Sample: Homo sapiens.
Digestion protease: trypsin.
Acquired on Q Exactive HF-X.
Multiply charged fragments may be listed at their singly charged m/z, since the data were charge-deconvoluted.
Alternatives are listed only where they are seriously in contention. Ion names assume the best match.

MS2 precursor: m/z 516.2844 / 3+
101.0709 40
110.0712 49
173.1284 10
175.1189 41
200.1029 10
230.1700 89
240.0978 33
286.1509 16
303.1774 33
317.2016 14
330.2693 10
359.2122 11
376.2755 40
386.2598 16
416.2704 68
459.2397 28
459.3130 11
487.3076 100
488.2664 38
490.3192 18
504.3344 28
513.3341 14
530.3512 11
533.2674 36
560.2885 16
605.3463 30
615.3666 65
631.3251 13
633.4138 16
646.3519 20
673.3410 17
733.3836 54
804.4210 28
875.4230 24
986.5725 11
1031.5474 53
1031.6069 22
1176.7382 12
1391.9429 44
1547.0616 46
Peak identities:
  175.1189 y1
  303.1774 y2
  533.2674 y4
  646.3519 y5
  733.3836 y6
  804.4210 y7
  317.2016 b1
  416.2704 b2
  487.3076 b3
  615.3666 b4
  286.1509 y2-NH3
  459.3130 a3
  101.0709 immonium Q
  230.1700 intact tag
Proposed sequence: (+229.16)-SVAQQASLTEQR (very high, 99%)
Modifications: a TMT 6/10/11-plex tag on the N-terminus | Elemental formula: C61[13C]4H112N19[15N]O23 | Intensity explained: 50% | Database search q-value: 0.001 | From protein: Rap1 GTPase-GDP dissociation stimulator 1 (RAP1GDS1, P52306) | Residues: 591-602 | Neutral mass: 1545.831 Da | Order taken from the database: T9-E10